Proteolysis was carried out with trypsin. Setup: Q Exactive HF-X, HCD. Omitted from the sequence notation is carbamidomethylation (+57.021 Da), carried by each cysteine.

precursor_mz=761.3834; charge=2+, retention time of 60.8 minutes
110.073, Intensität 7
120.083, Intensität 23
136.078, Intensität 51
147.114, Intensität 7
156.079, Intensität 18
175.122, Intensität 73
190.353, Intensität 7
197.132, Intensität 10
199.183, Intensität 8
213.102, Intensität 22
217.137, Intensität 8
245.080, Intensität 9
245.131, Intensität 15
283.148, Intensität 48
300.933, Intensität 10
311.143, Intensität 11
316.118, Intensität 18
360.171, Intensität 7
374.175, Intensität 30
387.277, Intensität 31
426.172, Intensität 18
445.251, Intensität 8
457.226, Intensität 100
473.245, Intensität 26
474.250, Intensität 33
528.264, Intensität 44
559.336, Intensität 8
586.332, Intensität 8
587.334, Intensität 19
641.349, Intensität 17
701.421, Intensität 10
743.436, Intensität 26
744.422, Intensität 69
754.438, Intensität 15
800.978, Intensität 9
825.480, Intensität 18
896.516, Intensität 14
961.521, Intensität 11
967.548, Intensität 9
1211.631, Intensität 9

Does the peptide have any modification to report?
The answer is no.

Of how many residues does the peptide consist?
14 residues.

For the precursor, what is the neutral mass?
In daltons, 1520.752, from (m/z − 1.00728) × 2.

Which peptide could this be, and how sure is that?
YFDEAAALIAPFGH 99%

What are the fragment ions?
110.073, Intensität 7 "imm H"
120.083, Intensität 23 "imm F"
136.078, Intensität 51 "imm Y"
147.114, Intensität 7 "n/a"
156.079, Intensität 18 "y(1)"
175.122, Intensität 73 "n/a"
190.353, Intensität 7 "n/a"
197.132, Intensität 10 "n/a"
199.183, Intensität 8 "n/a"
213.102, Intensität 22 "y(2)"
217.137, Intensität 8 "int(PF-CO)"
245.080, Intensität 9 "int(DE)"
245.131, Intensität 15 "int(PF)"
283.148, Intensität 48 "a(2)"
300.933, Intensität 10 "n/a"
311.143, Intensität 11 "b(2)"
316.118, Intensität 18 "int(DEA)"
360.171, Intensität 7 "y(3)"
374.175, Intensität 30 "n/a"
387.277, Intensität 31 "n/a"
426.172, Intensität 18 "b(3)"
445.251, Intensität 8 "n/a"
457.226, Intensität 100 "y(4)"
473.245, Intensität 26 "n/a"
474.250, Intensität 33 "n/a"
528.264, Intensität 44 "y(5)"
559.336, Intensität 8 "n/a"
586.332, Intensität 8 "n/a"
587.334, Intensität 19 "n/a"
641.349, Intensität 17 "y(6)"
701.421, Intensität 10 "n/a"
743.436, Intensität 26 "n/a"
744.422, Intensität 69 "n/a"
754.438, Intensität 15 "y(7)"
800.978, Intensität 9 "n/a"
825.480, Intensität 18 "y(8)"
896.516, Intensität 14 "y(9)"
961.521, Intensität 11 "n/a"
967.548, Intensität 9 "y(10)"
1211.631, Intensität 9 "y(12)"

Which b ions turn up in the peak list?
b2 and b3.